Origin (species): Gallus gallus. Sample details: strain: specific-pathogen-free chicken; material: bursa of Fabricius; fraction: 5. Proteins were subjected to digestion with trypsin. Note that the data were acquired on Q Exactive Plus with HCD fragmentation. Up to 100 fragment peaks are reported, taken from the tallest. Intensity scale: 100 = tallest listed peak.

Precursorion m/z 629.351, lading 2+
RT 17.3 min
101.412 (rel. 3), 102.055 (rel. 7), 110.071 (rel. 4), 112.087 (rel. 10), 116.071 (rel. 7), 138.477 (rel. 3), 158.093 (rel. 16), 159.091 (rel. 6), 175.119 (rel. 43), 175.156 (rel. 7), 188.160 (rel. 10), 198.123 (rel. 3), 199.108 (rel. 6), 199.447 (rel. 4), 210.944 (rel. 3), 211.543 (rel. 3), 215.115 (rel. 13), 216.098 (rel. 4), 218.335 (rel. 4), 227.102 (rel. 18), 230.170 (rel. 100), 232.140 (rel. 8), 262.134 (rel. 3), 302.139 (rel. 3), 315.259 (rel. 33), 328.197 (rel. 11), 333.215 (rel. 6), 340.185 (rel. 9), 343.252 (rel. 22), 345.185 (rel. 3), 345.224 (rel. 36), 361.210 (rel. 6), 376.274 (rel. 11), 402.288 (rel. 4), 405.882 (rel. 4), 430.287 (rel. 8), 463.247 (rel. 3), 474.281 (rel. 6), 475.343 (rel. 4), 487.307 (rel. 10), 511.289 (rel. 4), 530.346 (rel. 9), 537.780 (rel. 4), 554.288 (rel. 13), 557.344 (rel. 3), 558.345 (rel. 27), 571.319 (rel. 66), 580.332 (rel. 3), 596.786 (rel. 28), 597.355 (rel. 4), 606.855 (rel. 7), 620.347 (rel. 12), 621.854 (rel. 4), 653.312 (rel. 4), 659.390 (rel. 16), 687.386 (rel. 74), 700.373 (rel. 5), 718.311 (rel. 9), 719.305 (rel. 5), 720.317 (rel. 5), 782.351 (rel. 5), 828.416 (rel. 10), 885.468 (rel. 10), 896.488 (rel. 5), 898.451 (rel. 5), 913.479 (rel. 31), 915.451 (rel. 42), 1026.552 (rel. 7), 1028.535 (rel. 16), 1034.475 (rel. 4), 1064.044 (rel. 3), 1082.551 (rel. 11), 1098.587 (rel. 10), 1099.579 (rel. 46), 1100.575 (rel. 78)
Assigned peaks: 175.119 y_1, 232.140 y_2, 345.224 y_3, 571.319 y_5, 828.416 y_8, 915.451 y_9, 343.252 b_1, 430.287 b_2, 487.307 b_3, 558.345 b_4, 687.386 b_5, 913.479 b_7, 158.093 y_1-NH3, 215.115 y_2-NH3, 328.197 y_3-NH3, 554.288 y_5-NH3, 315.259 a_1, 402.288 a_2, 530.346 a_4, 659.390 a_5, 620.347 precursor-H2O^2, 199.108 internal EP-CO, 216.098 internal SGA, 227.102 internal EP, 340.185 internal PEL, 102.055 immonium E, 112.087 immonium R-NH3, 230.170 tag ion
Rank 1: (+229.16)-LSGAEPELGR
Certainty: high
Mods: a TMT 6/10/11-plex tag on the N-terminus; Theoretical neutral mass: 1256.6928 Da; Bond coverage: 8 of 9; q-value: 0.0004